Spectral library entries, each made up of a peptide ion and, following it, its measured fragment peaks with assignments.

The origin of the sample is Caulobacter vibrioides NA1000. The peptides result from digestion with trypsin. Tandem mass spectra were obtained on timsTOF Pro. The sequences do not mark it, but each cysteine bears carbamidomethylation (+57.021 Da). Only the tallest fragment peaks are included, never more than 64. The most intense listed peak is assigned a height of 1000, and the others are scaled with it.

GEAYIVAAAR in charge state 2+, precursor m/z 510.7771
217.118 [151]
226.125 [181]
228.134 [109]
258.120 [81]
259.116 [93]
287.133 [90]
305.112 [72]
368.156 [97]
372.655 [134]
374.132 [74]
376.147 [136]
376.611 [127]
377.177 [99]
381.689 [111]
388.230 [560] (y4)
394.183 [104]
400.185 [100]
402.246 [85]
411.795 [85]
419.199 [92]
446.272 [72]
451.213 [114]
453.223 [93]
466.711 [113]
469.311 [120]
470.746 [121]
472.768 [99]
487.288 [657]
487.302 [736] (y5)
490.301 [95]
502.278 [275]
503.740 [90]
504.270 [86]
506.277 [102]
513.263 [86]
525.227 [72]
525.296 [77]
547.256 [130]
563.232 [116]
600.381 [1000] (y6)
604.297 [109]
606.291 [86]
618.347 [137]
623.318 [72]
637.303 [99]
642.270 [93]
660.235 [120]
706.418 [72]
719.346 [93]
719.427 [74]
734.351 [137]
735.339 [93]
751.320 [93]
761.314 [99]
763.443 [426] (y7)
774.359 [72]
793.396 [162]
801.444 [92]
834.469 [239]
834.495 [354]
837.367 [79]
838.348 [102]
909.379 [97]
913.403 [396]
Assignment confidence: 99%